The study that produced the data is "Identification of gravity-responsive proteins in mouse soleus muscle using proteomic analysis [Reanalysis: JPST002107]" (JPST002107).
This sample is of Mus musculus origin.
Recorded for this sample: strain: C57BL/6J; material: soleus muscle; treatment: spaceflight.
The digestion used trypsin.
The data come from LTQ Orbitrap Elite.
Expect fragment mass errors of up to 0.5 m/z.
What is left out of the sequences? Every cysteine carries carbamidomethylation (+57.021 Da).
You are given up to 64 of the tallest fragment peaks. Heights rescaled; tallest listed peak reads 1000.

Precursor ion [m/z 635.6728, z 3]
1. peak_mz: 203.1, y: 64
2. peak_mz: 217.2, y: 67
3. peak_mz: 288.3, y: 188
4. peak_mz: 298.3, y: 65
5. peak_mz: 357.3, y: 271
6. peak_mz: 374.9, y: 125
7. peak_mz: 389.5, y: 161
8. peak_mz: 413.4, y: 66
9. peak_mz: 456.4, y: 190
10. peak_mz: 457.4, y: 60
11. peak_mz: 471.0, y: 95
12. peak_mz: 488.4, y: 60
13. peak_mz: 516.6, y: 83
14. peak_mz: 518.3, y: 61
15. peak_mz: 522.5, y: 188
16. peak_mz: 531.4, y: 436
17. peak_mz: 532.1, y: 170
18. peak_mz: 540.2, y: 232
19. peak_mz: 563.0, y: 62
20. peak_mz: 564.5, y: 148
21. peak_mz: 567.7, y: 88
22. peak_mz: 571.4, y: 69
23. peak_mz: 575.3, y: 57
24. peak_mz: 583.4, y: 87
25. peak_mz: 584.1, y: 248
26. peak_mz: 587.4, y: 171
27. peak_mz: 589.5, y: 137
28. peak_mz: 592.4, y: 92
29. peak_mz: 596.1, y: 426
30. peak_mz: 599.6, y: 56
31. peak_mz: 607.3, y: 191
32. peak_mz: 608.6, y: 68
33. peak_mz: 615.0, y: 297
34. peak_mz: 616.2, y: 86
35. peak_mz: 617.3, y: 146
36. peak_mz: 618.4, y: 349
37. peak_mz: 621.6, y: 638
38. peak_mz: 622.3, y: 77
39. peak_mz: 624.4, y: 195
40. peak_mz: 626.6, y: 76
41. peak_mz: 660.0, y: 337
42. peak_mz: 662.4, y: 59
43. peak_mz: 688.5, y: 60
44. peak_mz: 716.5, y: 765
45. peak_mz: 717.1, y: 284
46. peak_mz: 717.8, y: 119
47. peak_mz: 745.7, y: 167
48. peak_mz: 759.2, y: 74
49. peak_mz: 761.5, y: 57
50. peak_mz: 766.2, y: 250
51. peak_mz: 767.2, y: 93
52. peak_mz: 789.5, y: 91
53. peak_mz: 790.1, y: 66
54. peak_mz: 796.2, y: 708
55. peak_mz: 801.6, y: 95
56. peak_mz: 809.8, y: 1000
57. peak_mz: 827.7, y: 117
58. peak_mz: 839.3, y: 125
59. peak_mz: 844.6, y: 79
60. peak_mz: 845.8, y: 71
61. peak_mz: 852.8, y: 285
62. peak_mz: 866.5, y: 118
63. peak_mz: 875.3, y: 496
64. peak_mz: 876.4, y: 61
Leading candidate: (carb)-IMSVIKEWGTGRDTLR (90%)
Calculated monoisotopic mass: 1903.9938 Da | Error: +1.4 ppm | Explained intensity: 41% | Backbone bonds with an ion: 7 of 15 | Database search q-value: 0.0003 | From protein: Sarcoplasmic/endoplasmic reticulum calcium ATPase 1 (Atp2a1, Q8R429) | Position in protein: 545-560 | Species: Mus musculus | Measured neutral mass: 1903.997 Da | Order not shown by the fragments: M2-S3, W8-D13, T14-R16
Fragment ions:
809.8,y14^2 or b14^2
716.5,y12^2
875.3,y15^2
531.4,y9^2
596.1,y10^2
660.0,y11^2
357.3,b3-H2O
766.2,y13^2
540.2,y14^3 or b14^3
288.3,y2 or b2
587.4,b5
389.5,y3
844.6,b7
759.2,b13^2